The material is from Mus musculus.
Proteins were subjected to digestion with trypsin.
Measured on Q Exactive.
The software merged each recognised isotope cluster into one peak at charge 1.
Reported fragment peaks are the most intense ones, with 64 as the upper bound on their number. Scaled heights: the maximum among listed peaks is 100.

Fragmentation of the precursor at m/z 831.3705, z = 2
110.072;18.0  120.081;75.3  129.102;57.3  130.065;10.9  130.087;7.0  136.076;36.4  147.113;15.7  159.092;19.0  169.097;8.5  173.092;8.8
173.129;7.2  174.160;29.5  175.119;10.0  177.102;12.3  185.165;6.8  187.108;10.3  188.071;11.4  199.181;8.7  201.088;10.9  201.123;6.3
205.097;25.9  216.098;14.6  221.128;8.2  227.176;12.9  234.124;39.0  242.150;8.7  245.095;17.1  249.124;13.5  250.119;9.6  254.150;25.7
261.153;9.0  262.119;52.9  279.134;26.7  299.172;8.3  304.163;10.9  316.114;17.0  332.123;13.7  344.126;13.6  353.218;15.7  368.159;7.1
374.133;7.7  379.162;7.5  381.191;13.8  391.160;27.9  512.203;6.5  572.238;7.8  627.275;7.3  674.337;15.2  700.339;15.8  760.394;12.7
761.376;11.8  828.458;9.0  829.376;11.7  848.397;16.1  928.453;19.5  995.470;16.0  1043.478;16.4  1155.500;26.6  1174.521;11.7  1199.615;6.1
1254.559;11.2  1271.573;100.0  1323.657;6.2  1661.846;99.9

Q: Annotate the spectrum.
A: y1 +R (175.119); y5 (700.339); y6 +E (829.376); y7 +V (928.453); y8 +D (1043.478); y9 +M (1174.521); y10 +P (1271.573); b2 +NF (262.119); b3 +E (391.160); y10-17 (1254.559); b2-17 (245.095); b3-17 (374.133); a2 (234.124); int(PMD) (344.126); int(TYN) (379.162); int(PMDVE) (572.238); immonium F (120.081); immonium Y (136.076)

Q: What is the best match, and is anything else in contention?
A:
1) NFEPMDVEFTYNR | 0.99

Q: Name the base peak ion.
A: Peak m/z 1271.573 -> y10: the last 10 residues (PMDVEFTYNR), charge 1+.